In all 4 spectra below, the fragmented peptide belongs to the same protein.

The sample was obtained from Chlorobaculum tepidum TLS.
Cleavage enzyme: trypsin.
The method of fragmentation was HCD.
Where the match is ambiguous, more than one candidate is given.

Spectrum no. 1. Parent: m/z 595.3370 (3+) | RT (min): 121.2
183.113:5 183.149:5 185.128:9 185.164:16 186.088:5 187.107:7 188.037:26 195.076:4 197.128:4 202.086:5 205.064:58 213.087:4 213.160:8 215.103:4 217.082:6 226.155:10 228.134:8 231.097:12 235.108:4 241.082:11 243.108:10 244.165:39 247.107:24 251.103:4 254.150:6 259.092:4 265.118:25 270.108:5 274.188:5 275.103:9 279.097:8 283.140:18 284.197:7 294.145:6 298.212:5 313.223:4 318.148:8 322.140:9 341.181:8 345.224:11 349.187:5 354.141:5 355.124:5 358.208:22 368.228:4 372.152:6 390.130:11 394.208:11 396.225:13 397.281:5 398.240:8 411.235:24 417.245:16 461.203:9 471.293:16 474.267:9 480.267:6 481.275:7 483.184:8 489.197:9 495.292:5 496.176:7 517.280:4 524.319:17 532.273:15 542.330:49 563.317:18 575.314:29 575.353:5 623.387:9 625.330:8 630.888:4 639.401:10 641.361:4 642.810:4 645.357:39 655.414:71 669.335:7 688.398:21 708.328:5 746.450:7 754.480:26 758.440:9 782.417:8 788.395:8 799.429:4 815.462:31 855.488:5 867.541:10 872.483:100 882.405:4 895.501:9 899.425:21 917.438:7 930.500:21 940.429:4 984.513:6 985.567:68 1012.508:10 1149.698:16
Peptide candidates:
#1 EYDVKPGQIVIAINPK (99%)
Labelled peaks: y2-H2O 226.155, y2 244.165, a2 265.118, b2-H2O 275.103, internal-PGQ 283.140, internal-VIA 284.197, internal-IAI 298.212, y3-NH3 341.181, y3 358.208, b3-H2O 390.130, internal-PGQI 396.225, internal-IVIA 397.281, internal-GQIV 398.240, internal-KPGQ 411.235, y4 471.293, b4-H2O 489.197, internal-PGQIV 495.292, y5 542.330, y11++ 575.353, y12-NH3++ 630.888, y12++ 639.401, y6 655.414, y14++ 746.450, y7 754.480, b8-H2O 899.425, b8 917.438, b9-H2O 1012.508, y11 1149.698
Probably co-isolated: GM[Oxidation]LGGIIDLER [z=2] - b2 205.064, b3 318.148, y3 417.245, y4 532.273, y5 645.357, y6 758.440, y7 815.462, y8 872.483, y9 985.567

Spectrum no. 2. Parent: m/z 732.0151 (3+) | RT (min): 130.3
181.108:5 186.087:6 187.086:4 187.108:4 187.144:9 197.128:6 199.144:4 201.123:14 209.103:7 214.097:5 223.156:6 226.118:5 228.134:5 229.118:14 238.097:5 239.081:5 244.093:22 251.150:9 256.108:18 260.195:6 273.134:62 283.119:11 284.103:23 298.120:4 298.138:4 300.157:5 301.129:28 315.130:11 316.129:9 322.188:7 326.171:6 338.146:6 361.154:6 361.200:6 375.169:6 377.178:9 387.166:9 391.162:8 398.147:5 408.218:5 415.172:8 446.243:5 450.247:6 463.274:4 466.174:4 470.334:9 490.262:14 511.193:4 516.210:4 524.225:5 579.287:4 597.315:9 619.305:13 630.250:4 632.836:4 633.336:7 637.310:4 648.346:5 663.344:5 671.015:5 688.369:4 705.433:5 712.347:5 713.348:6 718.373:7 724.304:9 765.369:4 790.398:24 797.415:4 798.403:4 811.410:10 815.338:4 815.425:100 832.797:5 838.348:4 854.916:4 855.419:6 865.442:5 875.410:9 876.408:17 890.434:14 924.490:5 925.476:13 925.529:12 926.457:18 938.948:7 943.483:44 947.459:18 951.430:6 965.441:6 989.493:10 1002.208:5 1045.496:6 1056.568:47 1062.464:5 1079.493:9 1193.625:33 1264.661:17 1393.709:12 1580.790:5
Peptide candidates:
#1 NWNAEWEAHLQPVEISDR (99%)
Labelled peaks: internal-AH-CO 181.108, internal-NA 186.087, internal-PV 197.128, internal-IS 201.123, internal-AH 209.103, internal-HL-CO 223.156, internal-QP 226.118, internal-VE 229.118, internal-HL 251.150, a2 273.134, b2-H2O 283.119, b2-NH3 284.103, internal-EW-H2O 298.120, b2 301.129, internal-NAE 315.130, internal-EW 316.129, internal-AHL 322.188, internal-PVE 326.171, internal-EAH 338.146, y3 377.178, internal-AEW 387.166, b3-NH3 398.147, y7++ 408.218, b3 415.172, internal-AHLQ 450.247, y4 490.262, internal-AEWE 516.210, internal-WEAH 524.225, y10++ 597.315, y5 619.305, y11++ 632.836, y6 718.373, y13++ 790.398, y7-H2O 797.415, y7-NH3 798.403, y7 815.425, y14++ 854.916, y14++ M+1 855.419, y15++ 890.434, y8-H2O 925.476, y8-NH3 926.457, y16-NH3++ 938.948, y8 943.483, y16++ 947.459, y9 1056.568, y10 1193.625, y11 1264.661, y12 1393.709

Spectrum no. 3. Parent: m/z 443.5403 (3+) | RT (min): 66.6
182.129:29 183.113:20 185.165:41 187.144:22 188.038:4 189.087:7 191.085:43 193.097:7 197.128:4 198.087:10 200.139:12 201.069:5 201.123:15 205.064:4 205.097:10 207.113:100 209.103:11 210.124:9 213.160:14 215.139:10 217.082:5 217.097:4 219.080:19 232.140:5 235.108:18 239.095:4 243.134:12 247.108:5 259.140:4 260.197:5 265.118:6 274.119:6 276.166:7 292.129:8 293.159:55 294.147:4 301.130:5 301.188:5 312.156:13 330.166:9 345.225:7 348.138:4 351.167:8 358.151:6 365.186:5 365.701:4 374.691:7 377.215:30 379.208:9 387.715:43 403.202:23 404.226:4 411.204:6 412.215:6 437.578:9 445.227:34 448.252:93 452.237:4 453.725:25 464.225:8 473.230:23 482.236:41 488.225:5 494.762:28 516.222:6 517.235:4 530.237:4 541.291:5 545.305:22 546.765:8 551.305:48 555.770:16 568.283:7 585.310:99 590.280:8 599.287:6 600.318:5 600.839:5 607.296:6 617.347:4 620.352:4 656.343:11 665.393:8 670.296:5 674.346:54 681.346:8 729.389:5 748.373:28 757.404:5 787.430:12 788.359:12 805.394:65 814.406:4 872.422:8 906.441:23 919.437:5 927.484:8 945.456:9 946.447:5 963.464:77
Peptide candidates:
#1 MSFGTGYHATTR (99%)
Labelled peaks: a2 191.085, b2-H2O 201.069, internal-FG 205.097, internal-SF-CO 207.113, internal-HA 209.103, internal-SF-H2O 217.097, b2 219.080, internal-SF 235.108, y2-NH3 259.140, internal-SFG-H2O 274.119, y2 276.166, internal-SFG 292.129, y5++ 293.159, internal-YH 301.130, b3-H2O 348.138, internal-GYH 358.151, y6++ 374.691, y3 377.215, y7++ 403.202, y4 448.252, y8++ 453.725, y9-H2O++ 473.230, y9++ 482.236, y10-H2O++ 546.765, y10++ 555.770, y5-NH3 568.283, y5 585.310, y11-H2O++ 590.280, y11++ 599.287, y6 748.373, y7 805.394, y8 906.441, y9-H2O 945.456, y9-NH3 946.447, y9 963.464
Probably co-isolated: VLEAEIGR [z=2] - b2 213.160, y2 232.140, y3 345.225, y5 545.305, y6 674.346, y7 787.430

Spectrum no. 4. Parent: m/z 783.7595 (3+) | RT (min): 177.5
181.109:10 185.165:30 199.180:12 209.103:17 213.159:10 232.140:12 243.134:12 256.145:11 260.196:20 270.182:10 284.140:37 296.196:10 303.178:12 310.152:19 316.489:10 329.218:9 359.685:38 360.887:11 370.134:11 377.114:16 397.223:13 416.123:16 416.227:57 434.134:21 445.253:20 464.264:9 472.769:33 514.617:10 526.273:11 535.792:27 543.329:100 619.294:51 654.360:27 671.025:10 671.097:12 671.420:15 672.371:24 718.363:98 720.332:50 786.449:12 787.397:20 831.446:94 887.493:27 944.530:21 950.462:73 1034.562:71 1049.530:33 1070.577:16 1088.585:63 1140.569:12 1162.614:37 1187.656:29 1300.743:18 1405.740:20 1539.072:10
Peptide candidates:
#1 HAPNAQVLLSGVLVYDEPWLK (99%)
Labelled peaks: a2 181.109, internal-VL-CO 185.165, b2 209.103, internal-VL 213.159, internal-PW-CO 256.145, y2 260.196, internal-GVL 270.182, internal-PW 284.140, b6++ 310.152, b7++ 359.685, internal-PWL 397.223, b8++ 416.227, b9++ 472.769, b11-H2O++ 535.792, y4 543.329, b6 619.294, y5-H2O 654.360, y5 672.371, b7 718.363, y6 787.397, b8 831.446, b9 944.530, y7 950.462, y8 1049.530, b11-H2O 1070.577, b11 1088.585, y9 1162.614, b12 1187.656, b13 1300.743, y12 1405.740

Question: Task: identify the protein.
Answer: Ribosomal protein L11 methyltransferase (prmA, Q8KG70).

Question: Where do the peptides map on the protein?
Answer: NWNAEWEAHLQPVEISDR (83-100), EYDVKPGQIVIAINPK (109-124), MSFGTGYHATTR (125-136), HAPNAQVLLSGVLVYDEPWLK (241-261).

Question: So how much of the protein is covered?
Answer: Residues covered: 67; residues in the protein: 289; coverage: 23%.